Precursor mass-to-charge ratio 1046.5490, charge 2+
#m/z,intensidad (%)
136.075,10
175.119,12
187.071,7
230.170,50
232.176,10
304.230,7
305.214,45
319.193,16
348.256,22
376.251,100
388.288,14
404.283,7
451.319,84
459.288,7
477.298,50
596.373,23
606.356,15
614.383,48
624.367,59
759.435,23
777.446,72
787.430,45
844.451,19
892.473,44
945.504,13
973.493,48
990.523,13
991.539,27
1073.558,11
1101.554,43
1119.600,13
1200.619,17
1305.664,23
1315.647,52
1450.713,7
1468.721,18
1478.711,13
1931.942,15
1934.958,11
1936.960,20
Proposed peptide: [TMTpro]-ATFYGEQVDYYK[TMTpro] 99%
Molecular formula: C86[13C]14H144N16[15N]4O28
Precursor mass error: +1.2 ppm
Intensity explained: 85%
Source protein: Ras GTPase-activating-like protein IQGAP1 (Iqgap1, Q9JKF1)
Location: 1517-1528
Taxon: Mus musculus
What each peak is: 136.075 (immonium Y); 187.071 (internal GE); 305.214 (whole tag); 348.256 (a1); 376.251 (b1); 451.319 (y1); 459.288 (b2-18); 477.298 (b2); 596.373 (a3); 606.356 (b3-18); 614.383 (y2); 624.367 (b3); 759.435 (y3-18); 777.446 (y3); 787.430 (b4); 844.451 (b5); 892.473 (y4); 945.504 (a6); 973.493 (b6); 991.539 (y5); 1073.558 (a7); 1101.554 (b7); 1119.600 (y6); 1200.619 (b8); 1305.664 (y8); 1315.647 (b9); 1450.713 (y9-18); 1468.721 (y9); 1478.711 (b10)

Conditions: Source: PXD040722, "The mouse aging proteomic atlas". Taxonomy: Mus musculus. The sample: strain: C57BL/6J; genotype: wild type; mixed in run: ages 6, 15, 24 and 30 months. Peptides were generated by digestion with trypsin. MS instrument: Orbitrap Fusion Lumos.